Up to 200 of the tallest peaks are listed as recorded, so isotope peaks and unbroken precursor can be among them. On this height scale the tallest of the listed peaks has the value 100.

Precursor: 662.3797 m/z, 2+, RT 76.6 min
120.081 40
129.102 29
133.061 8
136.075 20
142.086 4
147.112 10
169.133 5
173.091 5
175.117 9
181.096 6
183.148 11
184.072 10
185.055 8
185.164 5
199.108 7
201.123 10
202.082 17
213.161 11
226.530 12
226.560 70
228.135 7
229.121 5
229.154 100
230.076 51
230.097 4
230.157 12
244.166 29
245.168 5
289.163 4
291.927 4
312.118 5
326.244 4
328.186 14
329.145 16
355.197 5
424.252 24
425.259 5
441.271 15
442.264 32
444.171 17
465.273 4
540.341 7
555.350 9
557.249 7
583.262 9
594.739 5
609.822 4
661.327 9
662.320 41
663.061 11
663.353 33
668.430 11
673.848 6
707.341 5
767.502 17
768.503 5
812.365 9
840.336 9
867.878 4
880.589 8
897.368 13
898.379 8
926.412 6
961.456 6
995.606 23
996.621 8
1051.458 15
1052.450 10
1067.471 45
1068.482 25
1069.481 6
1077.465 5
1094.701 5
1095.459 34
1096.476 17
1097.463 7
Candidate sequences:
1. NDVDIVLIPTPK | 99%
Modified residues: none
Share of listed intensity explained: 32%
Bonds covered: 9 of 11
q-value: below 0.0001
Protein: Polymerase/histidinol phosphatase N-terminal domain-containing protein (Ferpe_0423, H9UAM0)
Measured neutral mass: 1322.745 Da
Cleavage: one end was not made by the enzyme
Fragment matches: y1-H2O at 129.102, y1 at 147.112, a2 at 202.082, b2 at 230.076, y2 at 244.166, y2 13C at 245.168, b3-NH3 at 312.118, internal IVL at 326.244, y3-NH3 at 328.186, b3 at 329.145, y4-H2O at 424.252, y4-H2O 13C at 425.259, internal DIVL at 441.271, y4 at 442.264, b4 at 444.171, y5 at 555.350, b5 at 557.249, y6 at 668.430, y7 at 767.502, y7 13C at 768.503, y8 at 880.589, y9 at 995.606

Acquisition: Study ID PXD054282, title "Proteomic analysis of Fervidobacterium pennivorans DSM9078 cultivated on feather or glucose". Sample organism: Fervidobacterium pennivorans DSM 9078. Sample details: strain: DSM 9078; genome: CP003260. The proteins were cleaved with trypsin. Tandem mass spectra were obtained on Orbitrap Exploris 480.